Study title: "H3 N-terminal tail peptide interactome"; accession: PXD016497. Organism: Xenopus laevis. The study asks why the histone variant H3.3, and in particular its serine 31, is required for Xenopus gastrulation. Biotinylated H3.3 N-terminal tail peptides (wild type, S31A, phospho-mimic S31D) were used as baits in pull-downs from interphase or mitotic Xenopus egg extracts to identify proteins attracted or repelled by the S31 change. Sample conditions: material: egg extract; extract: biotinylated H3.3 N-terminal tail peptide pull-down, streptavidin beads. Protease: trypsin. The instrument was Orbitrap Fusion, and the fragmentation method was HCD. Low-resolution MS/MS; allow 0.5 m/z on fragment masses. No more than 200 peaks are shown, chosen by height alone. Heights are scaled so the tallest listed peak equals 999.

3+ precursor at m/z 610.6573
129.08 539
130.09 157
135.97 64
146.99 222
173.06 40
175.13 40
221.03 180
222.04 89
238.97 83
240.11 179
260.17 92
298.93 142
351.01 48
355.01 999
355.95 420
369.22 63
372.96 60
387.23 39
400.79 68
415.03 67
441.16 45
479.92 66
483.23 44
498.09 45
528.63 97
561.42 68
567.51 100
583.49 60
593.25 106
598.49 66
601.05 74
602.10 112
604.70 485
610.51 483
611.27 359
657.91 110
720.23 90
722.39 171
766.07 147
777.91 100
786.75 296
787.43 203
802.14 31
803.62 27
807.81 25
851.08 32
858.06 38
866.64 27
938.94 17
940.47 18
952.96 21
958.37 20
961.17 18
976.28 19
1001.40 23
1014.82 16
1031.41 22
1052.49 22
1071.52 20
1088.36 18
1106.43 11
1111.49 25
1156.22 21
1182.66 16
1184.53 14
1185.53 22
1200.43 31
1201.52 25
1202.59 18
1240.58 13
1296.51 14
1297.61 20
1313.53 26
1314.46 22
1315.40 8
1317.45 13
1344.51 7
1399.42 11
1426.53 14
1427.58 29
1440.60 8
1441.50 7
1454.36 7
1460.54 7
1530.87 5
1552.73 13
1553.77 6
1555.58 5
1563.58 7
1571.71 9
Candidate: EKEEEEARQQSLLIK (0.99)
Modifications: none | Formula: C77H132N22O29 | Bonds covered: 9 of 14 | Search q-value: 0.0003
Marked peaks: 129.08 y1-18, 146.99 y1, 240.11 b2-18, 260.17 y2, 369.22 b3-18, 387.23 b3, 498.09 b4-18, 528.63 y9^2+, 593.25 y10^2+, 604.70 precursor-18^3+, 657.91 y11^2+, 720.23 b12-18^2+, 722.39 y12^2+, 786.75 y13^2+, 851.08 y14^2+, 1001.40 b8, 1111.49 b9-18, 1185.53 y10